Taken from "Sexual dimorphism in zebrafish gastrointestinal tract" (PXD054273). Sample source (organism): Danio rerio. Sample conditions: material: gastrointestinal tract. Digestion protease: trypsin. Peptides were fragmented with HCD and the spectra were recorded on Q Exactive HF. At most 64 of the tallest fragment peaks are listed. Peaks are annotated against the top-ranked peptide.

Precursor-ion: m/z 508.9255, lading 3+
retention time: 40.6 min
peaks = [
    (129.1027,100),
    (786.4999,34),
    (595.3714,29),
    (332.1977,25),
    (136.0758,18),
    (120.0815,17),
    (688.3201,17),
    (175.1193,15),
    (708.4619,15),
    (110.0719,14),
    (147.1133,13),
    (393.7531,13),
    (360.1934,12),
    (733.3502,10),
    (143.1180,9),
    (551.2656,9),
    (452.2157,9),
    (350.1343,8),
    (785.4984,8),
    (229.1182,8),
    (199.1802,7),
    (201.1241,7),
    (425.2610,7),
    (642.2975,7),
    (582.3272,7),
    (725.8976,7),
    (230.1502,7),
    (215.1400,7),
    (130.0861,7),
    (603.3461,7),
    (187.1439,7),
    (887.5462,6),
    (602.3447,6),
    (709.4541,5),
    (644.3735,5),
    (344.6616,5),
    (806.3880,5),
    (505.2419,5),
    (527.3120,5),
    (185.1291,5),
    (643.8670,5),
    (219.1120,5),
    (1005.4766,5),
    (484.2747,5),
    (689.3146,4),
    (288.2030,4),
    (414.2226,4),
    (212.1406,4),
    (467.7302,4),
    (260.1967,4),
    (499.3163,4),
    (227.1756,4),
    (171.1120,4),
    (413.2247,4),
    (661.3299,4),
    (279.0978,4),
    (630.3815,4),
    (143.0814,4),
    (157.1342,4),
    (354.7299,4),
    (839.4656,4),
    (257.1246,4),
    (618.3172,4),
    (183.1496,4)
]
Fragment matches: 110.0719 = imm. H; 120.0815 = imm. F; 136.0758 = imm. Y; 175.1193 = y1; 344.6616 = y5++; 467.7302 = y7++; 551.2656 = y4; 618.3172 = b10++; 642.2975 = y10++; 688.3201 = y5; 1005.4766 = y8
Suggested sequence: LKDYAFVHFNDR
Match probability: 99%
Formula: C71H101N19O19
Calculated monoisotopic mass: 1523.7521 Da
Explained intensity: 19%
Backbone bonds with an ion: 7 of 11
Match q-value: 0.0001
Precursor neutral mass: 1523.755 Da
Residues the ladder does not order: L1-K2, D3-Y4, F6-V7, F9-N10